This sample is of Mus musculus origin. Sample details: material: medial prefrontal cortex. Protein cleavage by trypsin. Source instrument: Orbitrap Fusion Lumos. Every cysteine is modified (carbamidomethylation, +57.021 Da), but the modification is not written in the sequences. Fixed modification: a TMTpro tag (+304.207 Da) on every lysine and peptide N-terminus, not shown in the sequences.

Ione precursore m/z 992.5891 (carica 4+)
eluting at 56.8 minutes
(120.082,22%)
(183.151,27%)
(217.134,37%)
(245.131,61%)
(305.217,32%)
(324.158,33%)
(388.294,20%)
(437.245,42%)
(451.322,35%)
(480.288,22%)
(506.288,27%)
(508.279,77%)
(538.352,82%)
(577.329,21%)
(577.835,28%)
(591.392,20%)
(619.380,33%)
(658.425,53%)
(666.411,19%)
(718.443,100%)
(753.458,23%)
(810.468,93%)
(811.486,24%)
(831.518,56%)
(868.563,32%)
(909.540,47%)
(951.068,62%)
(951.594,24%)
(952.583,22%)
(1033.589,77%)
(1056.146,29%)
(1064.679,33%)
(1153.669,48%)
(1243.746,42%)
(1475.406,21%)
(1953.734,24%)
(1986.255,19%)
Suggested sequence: SNLVISDPIPGAKPLPVPPELAPFVGSQSK
Confidence: firm
Alternatives: none found
Modified residues: only the fixed ones; Monoisotopic mass: 3966.3016 Da; Precursor mass error: +6.5 ppm; Share of listed intensity explained: 83%; Backbone bonds with an ion: 15 of 29; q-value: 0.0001; Precursor neutral mass: 3966.327 Da
Peak assignments: imm. F = 120.082; int. PF-CO = 217.134; int. PF = 245.131; whole tag = 305.217; int. PPE = 324.158; int. PPEL = 437.245; y1 = 451.322; b2 = 506.288; int. PPELA = 508.279; y2 = 538.352; y8^2 = 577.329; y8^2+i = 577.835; b3 = 619.380; int. PGAK = 658.425; y3 = 666.411; b4 = 718.443; y4 = 753.458; y5 = 810.468; b5 = 831.518; int. PIPGAK = 868.563; y6 = 909.540; b13^2 = 951.068; b7 = 1033.589; b15^2 = 1056.146; y8 = 1153.669; b9 = 1243.746